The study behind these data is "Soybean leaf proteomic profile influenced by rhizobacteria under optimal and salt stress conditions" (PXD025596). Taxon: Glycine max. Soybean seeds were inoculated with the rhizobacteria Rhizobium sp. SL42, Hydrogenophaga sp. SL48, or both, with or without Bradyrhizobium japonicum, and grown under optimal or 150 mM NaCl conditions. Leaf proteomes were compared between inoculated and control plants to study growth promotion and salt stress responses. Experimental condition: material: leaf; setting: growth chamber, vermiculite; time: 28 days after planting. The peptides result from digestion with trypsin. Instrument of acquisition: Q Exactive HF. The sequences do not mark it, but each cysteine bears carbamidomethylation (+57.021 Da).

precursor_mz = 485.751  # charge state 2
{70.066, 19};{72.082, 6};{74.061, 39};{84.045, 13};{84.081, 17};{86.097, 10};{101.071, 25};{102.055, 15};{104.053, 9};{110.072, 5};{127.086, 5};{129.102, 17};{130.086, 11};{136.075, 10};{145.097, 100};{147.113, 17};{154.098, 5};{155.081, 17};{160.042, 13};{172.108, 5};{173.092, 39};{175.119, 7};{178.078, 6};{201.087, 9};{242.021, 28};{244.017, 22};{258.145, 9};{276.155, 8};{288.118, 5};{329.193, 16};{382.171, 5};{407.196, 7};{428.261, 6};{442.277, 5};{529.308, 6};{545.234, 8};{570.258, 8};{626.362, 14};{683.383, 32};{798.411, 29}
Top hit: TADGPTVGPR
How sure: 99%
Runners-up: none close
PTMs: none | Molecular formula: C40H67N13O15 | Share of listed intensity explained: 55% | Bonds covered: 7 of 9 | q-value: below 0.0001 | Neutral mass: 969.487 Da | Order not shown by the fragments: T1-A2, G8-P9
Fragment matches:
a2: 145.097
a1: 74.061
b2: 173.092
y7: 683.383
y8: 798.411
imm. P: 70.066
b2-H2O: 155.081
y3: 329.193
y6: 626.362
internal TVG: 258.145
y1: 175.119
y5: 529.308
y4: 428.261
imm. V: 72.082
b3: 288.118